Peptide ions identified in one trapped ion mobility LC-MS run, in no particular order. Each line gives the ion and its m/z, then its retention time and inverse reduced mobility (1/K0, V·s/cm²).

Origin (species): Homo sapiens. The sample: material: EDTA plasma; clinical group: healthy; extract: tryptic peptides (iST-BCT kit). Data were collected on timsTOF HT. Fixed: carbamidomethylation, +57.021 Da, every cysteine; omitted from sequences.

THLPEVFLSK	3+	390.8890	23.7	0.708